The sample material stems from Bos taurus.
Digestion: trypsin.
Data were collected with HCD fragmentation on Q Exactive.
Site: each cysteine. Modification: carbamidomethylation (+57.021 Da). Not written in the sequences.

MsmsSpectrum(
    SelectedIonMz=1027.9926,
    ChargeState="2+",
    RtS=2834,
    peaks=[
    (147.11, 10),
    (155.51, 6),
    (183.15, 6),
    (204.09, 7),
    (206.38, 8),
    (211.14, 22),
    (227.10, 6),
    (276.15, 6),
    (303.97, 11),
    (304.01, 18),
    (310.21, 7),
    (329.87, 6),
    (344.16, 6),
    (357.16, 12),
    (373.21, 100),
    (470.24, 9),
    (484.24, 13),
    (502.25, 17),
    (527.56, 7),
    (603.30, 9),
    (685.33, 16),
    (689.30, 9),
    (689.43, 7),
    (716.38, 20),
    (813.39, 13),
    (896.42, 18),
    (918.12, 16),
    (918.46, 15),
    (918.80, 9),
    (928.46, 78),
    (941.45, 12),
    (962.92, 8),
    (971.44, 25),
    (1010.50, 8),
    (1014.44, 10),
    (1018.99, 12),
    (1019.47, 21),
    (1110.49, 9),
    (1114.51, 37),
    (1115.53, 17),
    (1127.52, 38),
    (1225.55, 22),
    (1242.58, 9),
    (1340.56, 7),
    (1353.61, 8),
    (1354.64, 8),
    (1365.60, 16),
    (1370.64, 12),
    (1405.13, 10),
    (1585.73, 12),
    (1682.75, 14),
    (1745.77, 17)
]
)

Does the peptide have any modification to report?
No reportable modification.

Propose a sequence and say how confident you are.
LPVCSQQQGEPDLTEPEK [99%]

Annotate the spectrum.
147.11 → y1
183.15 → a2
211.14 → b2
227.10 → int EP
276.15 → y2
310.21 → b3
357.16 → int PVC
373.21 → y3
470.24 → b4
484.24 → y4-H2O
502.25 → y4
603.30 → y5
685.33 → b6
716.38 → y6
813.39 → b7
928.46 → y8
941.45 → b8
962.92 → y17-NH3++
971.44 → y17++
1018.99 → p-H2O++
1019.47 → p-NH3++
1110.49 → b10-NH3
1114.51 → y10
1127.52 → b10
1225.55 → y11-NH3
1242.58 → y11
1353.61 → y12-NH3
1370.64 → y12
1585.73 → y14
1682.75 → b15
1745.77 → y15

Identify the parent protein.
Coiled-coil domain containing 97 (CCDC97, A0AAA9TZZ2), residues 73 to 90.

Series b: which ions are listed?
b2, b3, b4, b6, b7, b8, b10 and b15.